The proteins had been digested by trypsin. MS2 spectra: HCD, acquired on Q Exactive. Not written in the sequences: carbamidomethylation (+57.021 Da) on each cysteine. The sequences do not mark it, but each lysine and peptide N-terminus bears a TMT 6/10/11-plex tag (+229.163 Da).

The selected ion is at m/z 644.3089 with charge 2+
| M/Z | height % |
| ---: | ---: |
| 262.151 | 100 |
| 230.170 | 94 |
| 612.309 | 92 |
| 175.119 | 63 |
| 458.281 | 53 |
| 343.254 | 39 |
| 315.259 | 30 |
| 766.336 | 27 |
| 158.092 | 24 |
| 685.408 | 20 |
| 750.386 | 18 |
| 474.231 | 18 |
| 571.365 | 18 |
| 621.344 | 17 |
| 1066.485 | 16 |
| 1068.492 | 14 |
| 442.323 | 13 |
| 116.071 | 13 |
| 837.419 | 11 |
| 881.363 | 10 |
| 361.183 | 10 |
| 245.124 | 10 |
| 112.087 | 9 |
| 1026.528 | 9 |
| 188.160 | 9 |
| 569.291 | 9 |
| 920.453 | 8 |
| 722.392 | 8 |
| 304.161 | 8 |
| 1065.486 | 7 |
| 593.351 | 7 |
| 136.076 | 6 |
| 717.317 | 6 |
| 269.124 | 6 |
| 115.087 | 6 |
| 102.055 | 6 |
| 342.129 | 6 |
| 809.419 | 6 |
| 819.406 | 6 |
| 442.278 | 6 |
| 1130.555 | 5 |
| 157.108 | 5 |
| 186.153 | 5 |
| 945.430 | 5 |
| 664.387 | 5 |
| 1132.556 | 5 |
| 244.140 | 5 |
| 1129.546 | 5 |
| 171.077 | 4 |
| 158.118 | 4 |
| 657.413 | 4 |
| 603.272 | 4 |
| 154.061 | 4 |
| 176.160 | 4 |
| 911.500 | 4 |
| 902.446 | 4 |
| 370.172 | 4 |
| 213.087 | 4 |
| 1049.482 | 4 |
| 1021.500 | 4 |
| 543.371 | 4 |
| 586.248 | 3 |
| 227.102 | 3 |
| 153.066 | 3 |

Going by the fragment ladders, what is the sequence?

Precursor (2+) at m/z 644.3089: neutral mass 1286.603 Da.

The b series goes from the N-terminus, and its starting value is a proton (1.007):
b1 343.254: +342.247 = L/I with the terminal +229.16
b2 458.281: +115.027 = D
b3 621.344: +163.063 = Y
b4 750.386: +129.042 = E
b5 837.419: +87.033 = S
Delta (MH+ - H2O - last b): 432.18 = an unassigned stretch

That gives LDYES<gap 432.18>; these steps do not settle the rest. Leu and Ile weigh the same, so both are written L.

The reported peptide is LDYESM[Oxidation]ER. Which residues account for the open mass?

Gap 432.18 -> M[Oxidation]ER (432.179)
The peptide's calculated mass is 1286.602 Da.

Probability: 99%
Matched peaks:
y1	175.119
y2	304.161
b1	343.254
b2	458.281
b3	621.344
b4	750.386
b5	837.419
y1-H2O	157.108
y1-NH3	158.092
y4-CH4SO	474.231
y5-CH4SO	603.272
y6-CH4SO	766.336
y7-CH4SO	881.363
b5-H2O	819.406
b6-CH4SO	920.453
a1	315.259
a3	593.351
a4	722.392
a5	809.419
p-CH4SO²⁺	612.309
imm. E	102.055
imm. R-NH3	112.087
imm. Y	136.076
tag ion	230.170